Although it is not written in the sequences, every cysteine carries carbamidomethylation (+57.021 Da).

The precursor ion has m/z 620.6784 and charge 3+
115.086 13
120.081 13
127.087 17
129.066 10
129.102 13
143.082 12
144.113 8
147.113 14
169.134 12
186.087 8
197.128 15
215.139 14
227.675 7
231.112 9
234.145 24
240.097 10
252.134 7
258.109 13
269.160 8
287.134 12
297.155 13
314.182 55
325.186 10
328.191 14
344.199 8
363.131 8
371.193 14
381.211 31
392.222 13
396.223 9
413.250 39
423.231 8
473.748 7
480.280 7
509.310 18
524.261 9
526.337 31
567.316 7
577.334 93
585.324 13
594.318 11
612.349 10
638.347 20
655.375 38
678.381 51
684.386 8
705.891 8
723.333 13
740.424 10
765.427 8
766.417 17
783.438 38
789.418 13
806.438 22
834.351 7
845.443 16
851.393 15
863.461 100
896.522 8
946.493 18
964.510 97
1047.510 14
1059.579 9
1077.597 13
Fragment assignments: [(863.461, "y8"), (964.510, "y9"), (577.334, "y5"), (314.182, "b3"), (678.381, "y6"), (413.250, "b4"), (655.375, "b6"), (783.438, "b7"), (381.211, "y3"), (526.337, "b5"), (234.145, "y2"), (806.438, "y7"), (638.347, "b6-NH3"), (946.493, "y9-H2O"), (509.310, "b5-NH3"), (766.417, "b7-NH3"), (845.443, "y8-H2O"), (197.128, "int. PV"), (328.191, "b6 2+"), (147.113, "y1"), (371.193, "int. LEQ"), (215.139, "int. LT"), (129.102, "y1-H2O"), (789.418, "y7-NH3"), (120.081, "F immonium"), (258.109, "int. EQ"), (297.155, "b3-NH3"), (1077.597, "y10"), (392.222, "b7 2+"), (287.134, "int. TGQ"), (169.134, "int. PV-CO"), (594.318, "y11-H2O 2+"), (240.097, "int. EQ-H2O"), (396.223, "b4-NH3"), (1059.579, "y10-H2O"), (896.522, "b8"), (765.427, "b7-H2O"), (186.087, "b2"), (423.231, "y8-H2O 2+"), (344.199, "int. PVF"), (473.748, "y9-H2O 2+"), (480.280, "y4")]
Suggested sequence: [Carbamyl]-AAKVLEQLTGQTPVFSK
Match confidence: 0.85
Formula: C83H138N22O26; Calculated mass: 1859.0153 Da; Precursor error: -1.0 ppm; Explained intensity: 82%; From protein: Large ribosomal subunit protein uL5 (RPL11, P62913); Taxon: Homo sapiens; Measured neutral mass: 1859.013 Da; Residues the ladder does not order: A1-A2

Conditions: The sample comes from Homo sapiens. Digestion protease: trypsin. The mass spectrometer used was Orbitrap Exploris 480, with HCD as the fragmentation method.